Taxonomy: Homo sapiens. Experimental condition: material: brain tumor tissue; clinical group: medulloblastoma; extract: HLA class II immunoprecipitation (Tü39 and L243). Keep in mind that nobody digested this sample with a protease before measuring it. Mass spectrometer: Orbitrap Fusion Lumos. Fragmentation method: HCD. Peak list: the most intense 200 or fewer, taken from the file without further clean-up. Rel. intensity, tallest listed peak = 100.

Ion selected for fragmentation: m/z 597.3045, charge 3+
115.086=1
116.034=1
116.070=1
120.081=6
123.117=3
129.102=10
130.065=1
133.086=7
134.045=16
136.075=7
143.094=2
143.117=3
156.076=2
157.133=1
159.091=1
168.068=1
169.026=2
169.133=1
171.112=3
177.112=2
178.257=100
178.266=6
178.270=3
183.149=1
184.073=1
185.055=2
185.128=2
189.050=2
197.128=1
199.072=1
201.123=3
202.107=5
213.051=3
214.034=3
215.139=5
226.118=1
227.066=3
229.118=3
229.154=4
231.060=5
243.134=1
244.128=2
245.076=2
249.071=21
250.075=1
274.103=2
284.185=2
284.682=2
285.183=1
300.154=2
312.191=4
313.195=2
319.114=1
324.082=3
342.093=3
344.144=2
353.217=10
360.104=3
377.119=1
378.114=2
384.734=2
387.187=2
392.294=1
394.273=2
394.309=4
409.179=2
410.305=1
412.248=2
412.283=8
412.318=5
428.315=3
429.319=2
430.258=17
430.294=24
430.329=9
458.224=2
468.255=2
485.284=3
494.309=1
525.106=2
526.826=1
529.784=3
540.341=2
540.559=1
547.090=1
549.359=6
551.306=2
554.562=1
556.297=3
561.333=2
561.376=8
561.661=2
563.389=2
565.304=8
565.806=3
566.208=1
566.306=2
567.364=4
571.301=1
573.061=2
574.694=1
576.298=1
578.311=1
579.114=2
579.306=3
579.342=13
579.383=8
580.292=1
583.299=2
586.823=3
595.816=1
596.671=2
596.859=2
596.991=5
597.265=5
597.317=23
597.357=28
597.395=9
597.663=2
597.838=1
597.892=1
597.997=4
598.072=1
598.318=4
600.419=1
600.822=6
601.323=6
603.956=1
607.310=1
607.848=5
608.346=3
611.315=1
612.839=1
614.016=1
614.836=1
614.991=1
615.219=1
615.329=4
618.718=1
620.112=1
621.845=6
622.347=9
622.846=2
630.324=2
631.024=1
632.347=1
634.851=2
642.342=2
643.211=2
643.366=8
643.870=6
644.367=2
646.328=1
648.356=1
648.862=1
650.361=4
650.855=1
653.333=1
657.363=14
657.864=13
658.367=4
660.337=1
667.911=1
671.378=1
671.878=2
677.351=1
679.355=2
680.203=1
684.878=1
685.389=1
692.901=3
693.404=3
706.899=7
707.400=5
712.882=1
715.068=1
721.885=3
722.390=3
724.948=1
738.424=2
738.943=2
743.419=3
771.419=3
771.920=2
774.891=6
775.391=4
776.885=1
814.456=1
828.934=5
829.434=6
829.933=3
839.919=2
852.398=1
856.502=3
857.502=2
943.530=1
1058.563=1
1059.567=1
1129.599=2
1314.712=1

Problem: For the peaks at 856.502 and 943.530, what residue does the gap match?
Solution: Spacing 87.028 -> serine (S), residue mass 87.032.

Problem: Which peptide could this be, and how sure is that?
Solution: VPRDFKLSDALAVEDD
Confidence in the match: 99%

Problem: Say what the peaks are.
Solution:
mz,ion
134.045,y1
249.071,y2
378.114,y3
197.128,b2
468.255,b4
615.329,b5
743.419,b6
856.502,b7
943.530,b8
1058.563,b9
529.784,b9++
1129.599,b10
565.304,b10++
621.845,b11++
657.363,b12++
706.899,b13++
771.419,b14++
828.934,b15++
116.034,y1-H2O
231.060,y2-H2O
360.104,y3-H2O
226.118,b4-NH3++
556.297,b10-H2O++
612.839,b11-H2O++
648.356,b12-H2O++
169.133,a2
274.103,int. SDA
300.154,int. DAL
344.144,int. VED
387.187,int. LSDA
120.081,imm F
250.075,y2 isotope
565.806,b10++ isotope
566.306,b10++ 2nd isotope
648.862,b12-H2O++ isotope
657.864,b12++ isotope
658.367,b12++ 2nd isotope
707.400,b13++ isotope
771.920,b14++ isotope
829.434,b15++ isotope
829.933,b15++ 2nd isotope
857.502,b7 isotope
1059.567,b9 isotope

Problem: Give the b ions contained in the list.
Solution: b2, b4, b5, b6, b7, b8, b9, b10, b11, b12, b13, b14 and b15.

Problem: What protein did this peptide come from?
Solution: Kinectin (KTN1, Q86UP2), residues 80 to 95.

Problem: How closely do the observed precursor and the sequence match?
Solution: We calculate m/z 597.3037, so the error is +1.3 ppm.